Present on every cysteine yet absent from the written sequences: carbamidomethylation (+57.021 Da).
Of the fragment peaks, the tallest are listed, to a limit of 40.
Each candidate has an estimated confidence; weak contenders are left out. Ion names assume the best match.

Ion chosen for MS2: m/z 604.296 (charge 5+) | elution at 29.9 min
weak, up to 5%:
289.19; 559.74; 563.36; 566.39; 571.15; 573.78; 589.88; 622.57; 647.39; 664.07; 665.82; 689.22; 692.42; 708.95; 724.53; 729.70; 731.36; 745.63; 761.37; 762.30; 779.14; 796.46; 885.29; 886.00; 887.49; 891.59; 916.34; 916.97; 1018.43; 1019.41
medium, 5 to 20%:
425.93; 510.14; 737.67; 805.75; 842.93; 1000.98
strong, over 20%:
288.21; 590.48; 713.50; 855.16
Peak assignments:
y2 +LR: 288.21
y4 +YD: 566.39
y5 +F: 713.50
y8 +PAH: 1018.43
y12++: 779.14
b12++: 731.36
y8 iso1: 1019.41
Suggested sequence: APPVEHFDRQHFVEYFPAHFYDLR
Certainty: 90%
Next best: nothing close
Modified residues: none | Formula: C144H193N37O36 | Matched intensity: 45% | Bond coverage: 5 of 23 | Source protein: ATP synthase subunit d, mitochondrial (atp-5, Q17763) | Residues: 130-153 | Order not shown by the fragments: A1-F12, V13-F16, P17-H19, Y21-D22, L23-R24

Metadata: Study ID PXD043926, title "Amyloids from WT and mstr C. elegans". Organism(s): Caenorhabditis elegans. Sample details: strain: N2; genotype: wild type; material: whole worms; time: young adult; extract: amyloid enrichment (water-recovered, NaCl-precipitated insoluble fraction). Proteins were cut into peptides with trypsin. Note that the data were acquired on Orbitrap Fusion Lumos with HCD fragmentation. Low-resolution MS/MS; allow 0.5 m/z on fragment masses.